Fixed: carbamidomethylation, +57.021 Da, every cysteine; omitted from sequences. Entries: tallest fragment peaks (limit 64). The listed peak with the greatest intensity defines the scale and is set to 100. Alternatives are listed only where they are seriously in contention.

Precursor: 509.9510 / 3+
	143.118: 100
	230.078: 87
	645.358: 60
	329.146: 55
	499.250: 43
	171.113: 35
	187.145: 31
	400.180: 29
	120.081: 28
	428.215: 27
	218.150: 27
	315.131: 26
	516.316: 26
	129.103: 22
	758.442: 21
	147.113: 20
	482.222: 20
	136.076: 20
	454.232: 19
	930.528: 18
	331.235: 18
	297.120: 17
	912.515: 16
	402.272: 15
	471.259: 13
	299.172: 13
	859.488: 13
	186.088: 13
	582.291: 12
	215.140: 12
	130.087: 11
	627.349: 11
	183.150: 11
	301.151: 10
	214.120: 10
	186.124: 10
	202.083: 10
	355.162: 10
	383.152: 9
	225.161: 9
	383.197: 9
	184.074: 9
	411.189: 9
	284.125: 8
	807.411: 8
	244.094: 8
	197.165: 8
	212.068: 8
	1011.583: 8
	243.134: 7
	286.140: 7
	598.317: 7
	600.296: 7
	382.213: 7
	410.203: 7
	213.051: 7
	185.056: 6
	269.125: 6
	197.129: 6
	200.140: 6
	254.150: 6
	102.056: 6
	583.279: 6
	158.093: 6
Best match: AVDNVVATIENALAK
Confidence in the match: 99%
Elemental formula: C66H114N18O23
Mass error: +0.5 ppm
Explained intensity: 79%
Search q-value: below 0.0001
Protein's organism: Neurospora crassa
Peak annotations: y1 = 147.11 | y2 = 218.15 | y3 = 331.24 | y4 = 402.27 | y5 = 516.32 | y6 = 645.36 | y7 = 758.44 | y8 = 859.49 | y9 = 930.53 | b2 = 171.11 | b3 = 286.14 | b4 = 400.18 | b5 = 499.25 | b6 = 598.32 | y1-H2O = 129.10 | y1-NH3 = 130.09 | y2-H2O = 200.14 | y6-H2O = 627.35 | y9-H2O = 912.52 | y10-H2O = 1011.58 | b5-NH3 = 482.22 | a2 = 143.12 | a5 = 471.26 | int. NA-CO = 158.09 | int. NA = 186.09 | int. NV-CO = 186.12 | int. TI-CO = 187.15 | int. TI-H2O = 197.13 | int. DN-CO = 202.08 | int. NV = 214.12 | int. TI = 215.14 | int. DN = 230.08 | int. IE = 243.13 | int. EN = 244.09 | int. ENA-H2O = 297.12 | int. NAL = 299.17 | int. ENA = 315.13 | int. VDN = 329.15 | int. VDNV = 428.22 | imm E = 102.06

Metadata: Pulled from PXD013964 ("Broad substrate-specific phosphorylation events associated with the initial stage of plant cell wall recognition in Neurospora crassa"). The sample was taken from Neurospora crassa. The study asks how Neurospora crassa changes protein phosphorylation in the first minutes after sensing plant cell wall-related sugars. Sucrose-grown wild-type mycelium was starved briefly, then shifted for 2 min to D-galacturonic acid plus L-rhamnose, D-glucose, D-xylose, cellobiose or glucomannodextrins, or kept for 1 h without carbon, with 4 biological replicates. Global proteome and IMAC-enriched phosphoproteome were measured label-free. Experimental condition: strain: FGSC 2489; genotype: wild type; medium: Vogel's salts, pre-grown on 2% sucrose; treatment: cellobiose; dose: 0.5%; time: 2 minute. The proteins were cleaved with trypsin. Recorded on Q Exactive.